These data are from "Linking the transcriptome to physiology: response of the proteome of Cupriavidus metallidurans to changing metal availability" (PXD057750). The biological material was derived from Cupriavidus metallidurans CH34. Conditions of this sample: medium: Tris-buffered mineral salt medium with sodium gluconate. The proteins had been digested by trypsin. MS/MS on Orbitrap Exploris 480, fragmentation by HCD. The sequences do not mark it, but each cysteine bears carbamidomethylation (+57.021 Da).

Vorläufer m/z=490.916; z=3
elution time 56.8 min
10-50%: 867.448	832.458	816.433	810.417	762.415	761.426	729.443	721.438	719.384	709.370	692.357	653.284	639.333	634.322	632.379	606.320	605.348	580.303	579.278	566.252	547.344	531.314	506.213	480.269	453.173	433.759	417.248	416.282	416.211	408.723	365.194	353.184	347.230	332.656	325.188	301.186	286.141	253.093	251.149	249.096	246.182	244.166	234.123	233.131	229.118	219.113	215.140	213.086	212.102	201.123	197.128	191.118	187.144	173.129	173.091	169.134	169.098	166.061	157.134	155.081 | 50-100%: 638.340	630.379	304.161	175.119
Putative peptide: QHVPTAAIFSDER 99%
Elemental formula: C64H99N19O21; Calculated mass: 1469.7263 Da; Matched intensity: 17%; Bond coverage: 7 of 12; Order not fixed by the main ion series: Q1-V3, P4-A6, S10-D11
Marked peaks: 175.12 -> y1, 304.16 -> y2, 506.21 -> y4, 653.28 -> y5, 365.19 -> b3, 634.32 -> b6, 353.18 -> b7^2, 249.10 -> b2-NH3